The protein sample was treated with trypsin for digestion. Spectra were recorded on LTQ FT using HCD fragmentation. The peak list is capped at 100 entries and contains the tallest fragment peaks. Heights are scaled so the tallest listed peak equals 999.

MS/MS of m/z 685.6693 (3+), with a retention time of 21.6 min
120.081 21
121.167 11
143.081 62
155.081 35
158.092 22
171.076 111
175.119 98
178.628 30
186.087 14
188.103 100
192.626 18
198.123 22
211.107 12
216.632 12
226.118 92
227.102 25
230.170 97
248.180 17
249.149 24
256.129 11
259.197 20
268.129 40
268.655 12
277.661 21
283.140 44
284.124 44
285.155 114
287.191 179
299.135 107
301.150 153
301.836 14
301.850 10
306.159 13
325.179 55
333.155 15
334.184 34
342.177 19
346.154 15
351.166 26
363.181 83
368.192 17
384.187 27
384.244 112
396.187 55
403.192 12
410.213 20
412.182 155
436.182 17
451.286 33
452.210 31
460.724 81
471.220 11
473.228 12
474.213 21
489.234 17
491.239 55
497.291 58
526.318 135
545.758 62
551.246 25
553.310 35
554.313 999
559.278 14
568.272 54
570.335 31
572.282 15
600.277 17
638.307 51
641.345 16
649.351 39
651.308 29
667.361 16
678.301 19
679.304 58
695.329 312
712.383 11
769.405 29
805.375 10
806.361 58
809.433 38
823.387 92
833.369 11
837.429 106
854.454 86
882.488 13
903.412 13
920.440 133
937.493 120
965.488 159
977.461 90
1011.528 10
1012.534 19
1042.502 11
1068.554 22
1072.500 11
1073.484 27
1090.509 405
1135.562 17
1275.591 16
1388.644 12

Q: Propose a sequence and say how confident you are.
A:
1. [TMT6plex]-GPP[Oxidation]GP[Oxidation]P[Oxidation]GQP[Oxidation]GPQGFQGMR	90%

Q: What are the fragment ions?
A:
120.081  imm F
143.081  P[Oxidation]G-CO internal
155.081  GP internal
158.092  y1-NH3
171.076  P[Oxidation]G internal
175.119  y1
186.087  GQ internal
198.123  PQ-CO internal
211.107  PP[Oxidation] internal
226.118  PQ internal
227.102  P[Oxidation]P[Oxidation] internal
230.170  cleaved tag
259.197  a1
268.129  PP[Oxidation]G internal
283.140  GPQ internal
284.124  P[Oxidation]GP[Oxidation] internal
287.191  b1
299.135  P[Oxidation]GQ internal
306.159  y2
333.155  QGF internal
346.154  y3-NH3
363.181  y3
384.244  b2
396.187  QP[Oxidation]GP internal
412.182  P[Oxidation]P[Oxidation]GQ internal
452.210  y8-NH3++
460.724  y8++
473.228  y4-H2O
474.213  y4-NH3
489.234  y9++
491.239  y4
497.291  b3
526.318  a4
545.758  y10++
551.246  PP[Oxidation]GP[Oxidation]P[Oxidation]G internal
554.313  b4
600.277  P[Oxidation]GPQGF internal
638.307  y5
649.351  b5-H2O
667.361  b5
678.301  y6-NH3
695.329  y6
806.361  y7-NH3
809.433  a7
823.387  y7
837.429  b7
903.412  y8-NH3
920.440  y8
937.493  a8
965.488  b8
977.461  y9
1073.484  y10-NH3
1090.509  y10
1135.562  b10
1275.591  y12
1388.644  y13

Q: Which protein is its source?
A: Type I collagen (A0A3G1ZIU1), residues 124 to 141.

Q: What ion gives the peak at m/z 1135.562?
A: For m/z 1135.562, the assignment is b10: the first 10 residues (GPPGPPGQPG), charge 1+.

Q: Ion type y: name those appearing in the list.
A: y1, y2, y3, y4, y5, y6, y7, y8, y9, y10, y12 and y13.

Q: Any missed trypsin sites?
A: No, none.